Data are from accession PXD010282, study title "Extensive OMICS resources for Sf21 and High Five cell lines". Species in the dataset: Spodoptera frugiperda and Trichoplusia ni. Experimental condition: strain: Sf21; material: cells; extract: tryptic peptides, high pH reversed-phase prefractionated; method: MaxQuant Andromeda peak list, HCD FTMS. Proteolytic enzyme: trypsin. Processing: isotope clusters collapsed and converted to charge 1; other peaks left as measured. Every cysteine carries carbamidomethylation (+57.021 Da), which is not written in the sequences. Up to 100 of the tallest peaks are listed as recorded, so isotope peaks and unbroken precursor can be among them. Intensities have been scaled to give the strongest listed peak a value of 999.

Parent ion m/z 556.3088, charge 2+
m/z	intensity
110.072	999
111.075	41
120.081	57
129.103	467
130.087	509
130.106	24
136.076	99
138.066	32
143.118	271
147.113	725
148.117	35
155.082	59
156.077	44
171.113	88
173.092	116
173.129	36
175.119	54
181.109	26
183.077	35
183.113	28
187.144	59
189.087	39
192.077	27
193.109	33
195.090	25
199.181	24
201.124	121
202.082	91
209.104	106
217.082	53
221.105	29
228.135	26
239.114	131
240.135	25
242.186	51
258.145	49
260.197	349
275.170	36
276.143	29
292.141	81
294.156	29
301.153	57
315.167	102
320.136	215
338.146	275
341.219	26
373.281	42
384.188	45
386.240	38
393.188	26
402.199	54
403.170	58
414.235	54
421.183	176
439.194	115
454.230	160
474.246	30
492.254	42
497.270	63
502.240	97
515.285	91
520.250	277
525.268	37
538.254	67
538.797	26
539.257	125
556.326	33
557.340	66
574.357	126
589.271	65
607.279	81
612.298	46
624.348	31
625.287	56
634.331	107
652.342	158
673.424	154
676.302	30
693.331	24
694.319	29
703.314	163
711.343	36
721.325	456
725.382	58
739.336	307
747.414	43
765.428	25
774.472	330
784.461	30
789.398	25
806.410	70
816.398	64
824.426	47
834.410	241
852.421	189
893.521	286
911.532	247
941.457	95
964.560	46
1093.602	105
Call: EAHTVSNIIK
Est. probability: 99%
Mods: none
Elemental formula: C48H82N14O16
Share of listed intensity explained: 70%
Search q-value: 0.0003
Order taken from the database: E1-A2, S6-N7
Ion assignments:
ion	m/z
imm(H)	110.07
imm(H) isotope	111.08
y1-H2O	129.10
y1-NH3	130.09
y1-H2O isotope	130.11
y1	147.11
y1 isotope	148.12
a2	173.09
TV-CO internal	173.13
AH-CO internal	181.11
b2-H2O	183.08
TV-H2O internal	183.11
TV internal	201.12
SN internal	202.08
AH internal	209.10
HT-H2O internal	221.11
NI internal	228.14
HT internal	239.11
y2-H2O	242.19
y2	260.20
VSN internal	301.15
SNI internal	315.17
b3-H2O	320.14
b3	338.15
NII internal	341.22
y3	373.28
TVSN internal	402.20
VSNI internal	414.24
b4-H2O	421.18
b4	439.19
b9-H2O++	474.25
b5-H2O	520.25
y5	574.36
b6-H2O	607.28
y6	673.42
a7	711.34
b7-H2O	721.33
b7	739.34
y7	774.47
a8	824.43
b8-H2O	834.41
b8	852.42
y8-H2O	893.52
y8	911.53
y9-H2O	964.56